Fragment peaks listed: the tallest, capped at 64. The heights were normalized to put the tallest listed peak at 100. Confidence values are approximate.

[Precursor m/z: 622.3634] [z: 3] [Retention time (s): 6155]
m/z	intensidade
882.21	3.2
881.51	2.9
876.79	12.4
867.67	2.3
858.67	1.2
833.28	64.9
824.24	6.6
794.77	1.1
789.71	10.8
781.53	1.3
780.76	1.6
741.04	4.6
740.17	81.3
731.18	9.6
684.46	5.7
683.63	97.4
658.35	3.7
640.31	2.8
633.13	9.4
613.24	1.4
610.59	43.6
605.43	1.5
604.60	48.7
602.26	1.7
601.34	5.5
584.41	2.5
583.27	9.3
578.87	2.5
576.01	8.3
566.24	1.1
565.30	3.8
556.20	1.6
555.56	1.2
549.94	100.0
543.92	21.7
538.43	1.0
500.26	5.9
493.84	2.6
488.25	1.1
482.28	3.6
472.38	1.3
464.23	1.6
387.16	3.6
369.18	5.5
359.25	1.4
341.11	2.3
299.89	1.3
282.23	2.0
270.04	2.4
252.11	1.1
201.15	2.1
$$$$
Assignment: ISSVLTGGPGWLVPLGRR, 99%
Modified residues: none
Molecular formula: C85H141N25O22
Calculated mass: 1864.0683 Da
Share of listed intensity explained: 62%
Cleavages seen: 7 of 17
Measured neutral mass: 1864.068 Da
Order taken from the database: G8-R18
Peaks accounted for: y11^2 (604.60) | y12^2 (633.13) | y13^2 (683.63) | y14^2 (740.17) | y14^3 (493.84) | y15^2 (789.71) | y16^2 (833.28) | y17^2 (876.79) | b2 (201.15) | b4 (387.16) | b5 (500.26) | b6 (601.34) | b7 (658.35) | b3-18 (270.04) | b4-18 (369.18) | b5-18 (482.28) | b6-18 (583.27) | b7-18 (640.31) | y10^2 or b12-18^2 (576.01) | b6-18 isotope (584.41) | b6 isotope (602.26)

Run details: Species: Lathyrus oleraceus. Conditions of this sample: strain: k-8274 (cv. Vendevil, highly responsive); material: root; treatment: Rhizobium leguminosarum bv. viciae RCAM 1026 + arbuscular mycorrhizal fungi; time: 4 weeks growth; medium: non-sterile soil. The enzyme used for digestion was trypsin. Tandem mass spectra were obtained on LTQ Orbitrap by means of CID fragmentation. The fragment scans are low resolution (about ±0.5 m/z).